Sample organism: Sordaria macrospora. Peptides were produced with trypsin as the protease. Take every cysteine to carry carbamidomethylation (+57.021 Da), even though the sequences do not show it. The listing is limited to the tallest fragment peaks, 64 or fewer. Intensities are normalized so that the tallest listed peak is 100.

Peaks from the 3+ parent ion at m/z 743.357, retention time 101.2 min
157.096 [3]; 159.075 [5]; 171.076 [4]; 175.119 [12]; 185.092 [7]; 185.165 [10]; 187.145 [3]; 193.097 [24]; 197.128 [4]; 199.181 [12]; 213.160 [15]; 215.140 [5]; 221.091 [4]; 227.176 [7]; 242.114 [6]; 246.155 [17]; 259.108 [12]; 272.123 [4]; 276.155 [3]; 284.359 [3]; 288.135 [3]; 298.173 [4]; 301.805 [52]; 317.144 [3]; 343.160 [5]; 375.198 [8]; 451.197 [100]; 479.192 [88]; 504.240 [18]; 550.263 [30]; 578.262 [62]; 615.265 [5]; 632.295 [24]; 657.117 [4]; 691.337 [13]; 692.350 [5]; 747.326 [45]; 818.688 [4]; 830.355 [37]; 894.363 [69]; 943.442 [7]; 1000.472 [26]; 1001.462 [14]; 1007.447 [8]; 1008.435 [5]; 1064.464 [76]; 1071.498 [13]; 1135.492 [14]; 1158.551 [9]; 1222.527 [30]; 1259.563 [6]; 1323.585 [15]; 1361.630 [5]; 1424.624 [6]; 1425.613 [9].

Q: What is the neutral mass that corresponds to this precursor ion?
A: 2227.049 Da, which is the difference m/z − 1.00728 multiplied by 3.

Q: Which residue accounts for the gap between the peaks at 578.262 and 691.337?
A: It works out to 113.075, which fits leucine or isoleucine (L/I) (residue mass 113.084).

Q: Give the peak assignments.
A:
* 175.119 = y1
* 246.155 = y2
* 375.198 = y3
* 504.240 = y4
* 632.295 = y5
* 747.326 = y6
* 894.363 = y7
* 1007.447 = y8
* 1064.464 = y9
* 1135.492 = y10
* 1222.527 = y11
* 1323.585 = y12
* 1424.624 = y13
* 259.108 = b2
* 479.192 = b4
* 578.262 = b5
* 691.337 = b6
* 615.265 = y5-NH3
* 943.442 = y8-CH4SO
* 1000.472 = y9-CH4SO
* 1071.498 = y10-CH4SO
* 288.135 = a3
* 451.197 = a4
* 550.263 = a5
* 159.075 = int(SA)
* 185.165 = int(VI-CO)
* 187.145 = int(LT-CO)
* 193.097 = int(GY-CO)
* 197.128 = int(LT-H2O)
* 199.181 = int(IL-CO)
* 213.160 = int(VI)
* 215.140 = int(LT)
* 221.091 = int(GY)
* 227.176 = int(IL)
* 317.144 = int(TSAG)

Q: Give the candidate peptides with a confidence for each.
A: [-17.0265]-QFGYVILTTSAGIM[+15.9949]DQEEAR (prob. 99%)

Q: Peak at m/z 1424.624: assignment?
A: You are looking at y13 at m/z 1424.624, which corresponds to the last 13 residues (TTSAGIMDQEEAR), charge 1+.

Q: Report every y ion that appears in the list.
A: y1, y2, y3, y4, y5, y6, y7, y8, y9, y10, y11, y12 and y13.

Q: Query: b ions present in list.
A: b2, b4, b5 and b6.